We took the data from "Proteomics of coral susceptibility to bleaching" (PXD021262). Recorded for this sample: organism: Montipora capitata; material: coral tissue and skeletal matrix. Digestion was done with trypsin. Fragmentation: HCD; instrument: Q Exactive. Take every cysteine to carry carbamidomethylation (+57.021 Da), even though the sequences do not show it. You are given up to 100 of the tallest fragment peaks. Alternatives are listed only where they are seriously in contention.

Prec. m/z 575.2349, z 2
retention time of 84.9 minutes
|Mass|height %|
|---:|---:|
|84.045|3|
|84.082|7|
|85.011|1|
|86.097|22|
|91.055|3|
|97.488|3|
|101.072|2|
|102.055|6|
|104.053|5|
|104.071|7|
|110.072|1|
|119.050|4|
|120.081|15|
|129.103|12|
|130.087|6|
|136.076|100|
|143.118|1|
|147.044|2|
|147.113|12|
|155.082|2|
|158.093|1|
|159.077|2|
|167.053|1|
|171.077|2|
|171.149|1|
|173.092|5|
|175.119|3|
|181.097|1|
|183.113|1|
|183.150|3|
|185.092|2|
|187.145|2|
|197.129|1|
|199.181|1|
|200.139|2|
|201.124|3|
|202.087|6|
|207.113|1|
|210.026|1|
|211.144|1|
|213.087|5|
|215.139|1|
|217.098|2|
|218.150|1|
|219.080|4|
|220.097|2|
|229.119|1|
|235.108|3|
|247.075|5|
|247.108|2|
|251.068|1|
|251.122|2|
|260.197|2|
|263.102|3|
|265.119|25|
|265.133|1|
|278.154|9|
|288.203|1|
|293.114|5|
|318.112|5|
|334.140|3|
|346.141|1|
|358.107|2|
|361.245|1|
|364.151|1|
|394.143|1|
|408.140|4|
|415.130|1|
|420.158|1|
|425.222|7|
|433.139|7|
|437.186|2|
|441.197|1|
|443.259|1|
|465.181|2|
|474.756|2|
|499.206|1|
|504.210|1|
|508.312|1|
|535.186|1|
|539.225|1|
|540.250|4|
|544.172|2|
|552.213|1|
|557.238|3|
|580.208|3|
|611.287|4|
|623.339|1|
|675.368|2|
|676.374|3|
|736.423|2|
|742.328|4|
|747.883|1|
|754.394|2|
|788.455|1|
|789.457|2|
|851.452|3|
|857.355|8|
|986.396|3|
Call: YDEMADFMK, probability 65% or YEDMADFMK, probability 35%
Peak labels for the leading candidate:
84.045,E-H2O immonium
84.082,K-NH3 immonium
102.055,E immonium
104.053,M immonium
120.081,F immonium
129.103,y1-H2O
130.087,y1-NH3
136.076,Y immonium
147.113,y1
235.108,internal DF-CO
263.102,internal DF
278.154,y2
318.112,internal MAD
334.140,internal ADF
394.143,internal DFM
408.140,b3
425.222,y3
465.181,internal MADF
540.250,y4
611.287,y5
742.328,y6
986.396,y8